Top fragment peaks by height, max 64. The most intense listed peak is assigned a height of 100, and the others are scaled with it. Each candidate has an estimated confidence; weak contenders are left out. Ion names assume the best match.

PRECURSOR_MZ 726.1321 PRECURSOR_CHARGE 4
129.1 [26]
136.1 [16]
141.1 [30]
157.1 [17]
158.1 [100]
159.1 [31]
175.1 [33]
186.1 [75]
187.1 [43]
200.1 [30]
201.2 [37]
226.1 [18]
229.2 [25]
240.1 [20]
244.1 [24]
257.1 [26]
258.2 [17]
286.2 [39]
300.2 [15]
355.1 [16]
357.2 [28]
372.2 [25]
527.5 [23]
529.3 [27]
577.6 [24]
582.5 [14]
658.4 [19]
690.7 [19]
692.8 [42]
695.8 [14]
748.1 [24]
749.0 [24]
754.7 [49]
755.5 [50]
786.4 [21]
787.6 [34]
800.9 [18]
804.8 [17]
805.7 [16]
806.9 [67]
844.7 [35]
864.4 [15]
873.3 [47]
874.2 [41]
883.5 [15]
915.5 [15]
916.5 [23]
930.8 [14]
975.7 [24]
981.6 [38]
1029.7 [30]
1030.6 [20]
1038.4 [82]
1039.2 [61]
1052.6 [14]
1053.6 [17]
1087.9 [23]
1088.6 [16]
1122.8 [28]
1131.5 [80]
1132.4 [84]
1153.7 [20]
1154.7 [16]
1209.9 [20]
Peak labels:
157.1  y1-H2O
158.1  a2
175.1  y1
186.1  b2
201.2  y3 2+
229.2  a3
240.1  b3-NH3
257.1  b3
355.1  b4-NH3
372.2  b4
529.3  y5
577.6  y10 2+
582.5  y15 3+
658.4  y6
690.7  y12 2+
748.1  y13 2+
754.7  y20 3+
786.4  y7
787.6  y21 3+
804.8  y14 2+ or b23-H2O 3+
873.3  y15 2+
915.5  y8
916.5  b18-H2O 2+
930.8  y16 2+
1038.4  y18 2+
1052.6  y9
1087.9  y19 2+
1131.5  y20 2+
1153.7  y10
1154.7  y10 M+1
Top hit: NAADLGVSVNTDHLDLLTHEKEGALIR (0.99)
Formula: C124H205N37O43
Calculated monoisotopic mass: 2900.4992 Da
Explained intensity: 48%
Bonds covered: 19 of 26
Protein: Arginine--tRNA ligase (argS, Q9X5M0)
Protein's organism: Mycolicibacterium smegmatis

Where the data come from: Sample origin: Mycolicibacterium smegmatis. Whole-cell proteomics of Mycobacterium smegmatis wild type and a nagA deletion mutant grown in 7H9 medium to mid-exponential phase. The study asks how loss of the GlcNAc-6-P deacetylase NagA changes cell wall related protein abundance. The sample: material: whole cells; medium: Middlebrook 7H9; time: mid-exponential phase (OD600 0.8); genotype: wild type. Enzyme: trypsin. The spectra were recorded on Orbitrap Fusion. Expect fragment mass errors of up to 0.5 m/z.